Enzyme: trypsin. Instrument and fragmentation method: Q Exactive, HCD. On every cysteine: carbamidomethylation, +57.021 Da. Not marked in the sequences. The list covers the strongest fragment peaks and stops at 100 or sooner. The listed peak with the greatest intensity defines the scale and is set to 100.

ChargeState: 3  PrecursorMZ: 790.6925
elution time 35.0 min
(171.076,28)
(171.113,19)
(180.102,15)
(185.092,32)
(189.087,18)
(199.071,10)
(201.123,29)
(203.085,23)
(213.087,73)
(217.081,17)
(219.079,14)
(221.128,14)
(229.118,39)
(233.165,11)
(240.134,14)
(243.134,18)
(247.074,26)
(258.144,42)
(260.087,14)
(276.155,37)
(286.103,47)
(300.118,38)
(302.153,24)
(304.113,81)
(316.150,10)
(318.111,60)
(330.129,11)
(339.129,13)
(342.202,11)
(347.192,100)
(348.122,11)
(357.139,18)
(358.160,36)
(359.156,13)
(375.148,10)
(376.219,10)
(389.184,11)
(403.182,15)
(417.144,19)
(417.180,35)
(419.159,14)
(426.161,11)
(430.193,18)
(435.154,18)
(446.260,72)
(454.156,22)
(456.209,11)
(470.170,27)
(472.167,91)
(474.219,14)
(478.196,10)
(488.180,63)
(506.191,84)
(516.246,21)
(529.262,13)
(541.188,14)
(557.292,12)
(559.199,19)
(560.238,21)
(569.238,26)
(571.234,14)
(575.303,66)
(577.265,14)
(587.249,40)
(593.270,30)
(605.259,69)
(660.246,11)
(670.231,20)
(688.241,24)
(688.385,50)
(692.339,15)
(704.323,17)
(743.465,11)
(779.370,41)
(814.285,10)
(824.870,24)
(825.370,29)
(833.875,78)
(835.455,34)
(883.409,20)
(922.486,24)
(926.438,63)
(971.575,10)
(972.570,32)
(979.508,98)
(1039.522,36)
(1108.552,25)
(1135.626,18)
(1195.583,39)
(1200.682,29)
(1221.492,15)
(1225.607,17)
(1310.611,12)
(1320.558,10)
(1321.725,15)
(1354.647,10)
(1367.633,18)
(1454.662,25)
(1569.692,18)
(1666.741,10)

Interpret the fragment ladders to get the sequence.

With m/z 790.6925 and charge 3+, the precursor has a neutral mass of 2369.056 Da.

From the C-terminus, the y series, with water plus one proton (19.018) as its origin:
y2 276.155: +257.137 = a gap, perhaps E + K, or R + T
y3 347.192: +71.037 = A
y4 446.260: +99.068 = V
y5 575.303: +129.043 = E
y6 688.385: +113.082 = L/I
y7 835.455: +147.070 = F
y8 922.486: +87.031 = S
y9 979.508: +57.022 = G
y10 1108.552: +129.044 = E
y11 1195.583: +87.031 = S
y12 1310.611: +115.028 = D
y13 1367.633: +57.022 = G
y14 1454.662: +87.029 = S
y15 1569.692: +115.030 = D
y16 1666.741: +97.049 = P
Taking the last y ion from MH+ leaves 703.32 = residues not identified by this step

b series read N-terminus first; origin at a proton (1.007):
b2 189.087: +188.080 = a gap, perhaps G + M, or S + T
b3 304.113: +115.026 = D
b4 435.154: +131.041 = M
b5 506.191: +71.037 = A
b6 605.259: +99.068 = V
b7 704.323: +99.064 = V

From these steps alone: (188.080 Da)DMAVVPDSGDSEGSFLEVA(257.137 Da). L = Leu or Ile.

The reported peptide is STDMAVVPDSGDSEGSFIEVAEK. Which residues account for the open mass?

- ST: calculated 188.080, observed 188.080
- EK: calculated 257.138, observed 257.137
The whole peptide comes to 2369.058 Da, against 2369.056 measured.

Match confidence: secure, 99%
Labelled peaks: 171.076 b2-H2O; 171.113 AV internal; 185.092 PD-CO internal; 189.087 b2; 199.071 TD-H2O internal; 201.123 EV-CO internal; 203.085 MA internal; 213.087 PD internal; 217.081 TD internal; 219.079 DM-CO internal; 229.118 EV internal; 243.134 IE internal; 247.074 DM internal; 258.144 y2-H2O; 260.087 DSG internal; 276.155 y2; 286.103 b3-H2O; 300.118 PDS internal; 302.153 MAV internal; 304.113 b3; 318.111 DMA internal; 342.202 IEV internal; 347.192 y3; 348.122 TDM internal; 357.139 PDSG internal; 417.144 b4-H2O; 417.180 DMAV internal; 419.159 TDMA internal; 435.154 b4; 446.260 y4; 472.167 PDSGD internal; 478.196 a5; 488.180 b5-H2O; 506.191 b5; 557.292 y5-H2O; 559.199 PDSGDS internal; 575.303 y5; 577.265 a6; 587.249 b6-H2O; 605.259 b6; 688.385 y6; 704.323 b7; 824.870 y16-H2O++; 825.370 y16-H2O++ isotope; 833.875 y16++; 835.455 y7; 883.409 y17++; 922.486 y8; 979.508 y9; 1108.552 y10; 1195.583 y11; 1310.611 y12; 1367.633 y13; 1454.662 y14; 1569.692 y15; 1666.741 y16